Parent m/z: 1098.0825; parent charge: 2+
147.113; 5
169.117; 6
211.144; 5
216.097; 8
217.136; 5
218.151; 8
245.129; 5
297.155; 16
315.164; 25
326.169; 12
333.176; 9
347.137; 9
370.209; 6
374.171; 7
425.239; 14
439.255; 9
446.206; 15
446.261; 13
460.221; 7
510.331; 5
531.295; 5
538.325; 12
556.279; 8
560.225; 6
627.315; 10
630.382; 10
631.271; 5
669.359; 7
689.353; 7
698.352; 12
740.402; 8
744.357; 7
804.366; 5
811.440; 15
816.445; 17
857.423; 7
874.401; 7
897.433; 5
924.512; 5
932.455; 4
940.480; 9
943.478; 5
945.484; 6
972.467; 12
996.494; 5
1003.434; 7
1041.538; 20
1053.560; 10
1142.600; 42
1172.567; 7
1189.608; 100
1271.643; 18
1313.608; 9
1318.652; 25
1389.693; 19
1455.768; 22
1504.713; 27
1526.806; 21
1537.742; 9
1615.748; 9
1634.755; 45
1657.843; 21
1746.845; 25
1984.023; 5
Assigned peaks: 147.113 = y1; 211.144 = b2; 326.169 = internal PVE; 425.239 = internal PVEV; 439.255 = b4; 446.261 = y4; 510.331 = a5; 538.325 = b5; 556.279 = internal PVEVM; 627.315 = y11-H2O^2; 669.359 = b6; 689.353 = y6; 740.402 = b7; 804.366 = y7; 811.440 = b8; 924.512 = b9; 932.455 = y8; 943.478 = y17^2; 1041.538 = y19^2; 1053.560 = b10; 1142.600 = y10; 1271.643 = y11; 1455.768 = y13; 1526.806 = y14; 1657.843 = y15
Potential peptides:
1. IPVEVMAALEPIKDNEEAVK - 0.99
Modified residues: none; Molecular formula: C97H163N23O32S; Calculated mass: 2194.1555 Da; Precursor mass error: -2.3 ppm; Explained intensity: 37%; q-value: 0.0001; Order not fixed by the main ion series: P11-I12, N15-E16, E17-V19
Looks chimeric with: VSQMIEDAEPFEGEALLDAK (2+, m/z 1096.52): 218.151 = y2; 315.164 = b3; 333.176 = y3; 446.206 = b4; 630.382 = y6; 816.445 = y8; 874.401 = b8; 945.484 = y9; 1003.434 = b9; 1189.608 = y11; 1318.652 = y12; 1389.693 = y13; 1504.713 = y14; 1746.845 = y16

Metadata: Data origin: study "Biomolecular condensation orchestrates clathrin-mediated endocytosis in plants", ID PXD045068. Derived from Arabidopsis thaliana. The sample: strain: PSB-D; material: cell suspension culture. The peptides result from digestion with trypsin. Data were collected on Q Exactive.